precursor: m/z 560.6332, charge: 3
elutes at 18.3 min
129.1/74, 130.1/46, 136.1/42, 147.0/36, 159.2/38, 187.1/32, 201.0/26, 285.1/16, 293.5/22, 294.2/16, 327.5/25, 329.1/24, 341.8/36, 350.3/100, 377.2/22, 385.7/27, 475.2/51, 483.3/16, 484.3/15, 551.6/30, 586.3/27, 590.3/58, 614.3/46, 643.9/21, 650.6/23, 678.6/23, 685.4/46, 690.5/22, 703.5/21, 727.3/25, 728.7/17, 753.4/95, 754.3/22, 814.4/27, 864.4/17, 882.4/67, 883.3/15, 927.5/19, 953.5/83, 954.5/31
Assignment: KDKEIIAEYDTQVK
Match probability: 95%
Modified residues: none; Molecular formula: C74H122N18O26; Mass error: +0.0 ppm; Matched intensity: 56%; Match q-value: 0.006; Source protein: SLIT-ROBO Rho GTPase-activating protein 2 (Srgap2, Q91Z67); Protein positions: 9-22
Annotated peaks:
129.1/74 (y1-H2O+), 130.1/46 (unknown), 136.1/42 (Imm-Y), 147.0/36 (y1+), 159.2/38 (unknown), 187.1/32 (b3++), 201.0/26 (unknown), 285.1/16 (unknown), 293.5/22 (unknown), 294.2/16 (unknown), 327.5/25 (unknown), 329.1/24 (unknown), 341.8/36 (unknown), 350.3/100 (unknown), 377.2/22 (y6++), 385.7/27 (unknown), 475.2/51 (y4+), 483.3/16 (b4-H2O+), 484.3/15 (unknown), 551.6/30 (unknown), 586.3/27 (a5+), 590.3/58 (y5+), 614.3/46 (b5+), 643.9/21 (unknown), 650.6/23 (unknown), 678.6/23 (unknown), 685.4/46 (unknown), 690.5/22 (unknown), 703.5/21 (unknown), 727.3/25 (b6+), 728.7/17 (unknown), 753.4/95 (y6+), 754.3/22 (y6+ 13C), 814.4/27 (unknown), 864.4/17 (y7-H2O+), 882.4/67 (y7+), 883.3/15 (y7+ 13C), 927.5/19 (b8+), 953.5/83 (y8+), 954.5/31 (y8+ 13C)

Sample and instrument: The specimen is from Mus musculus. Conditions of this sample: strain: Swiss; material: brain synaptic membrane fraction; time: postnatal day 15; extract: co-immunoprecipitation, on-bead tryptic digest. Protein cleavage by trypsin. For these measurements the instrument was Orbitrap Fusion and fragmentation was done by HCD. Fragments were measured at unit resolution, so match them within 0.5 m/z.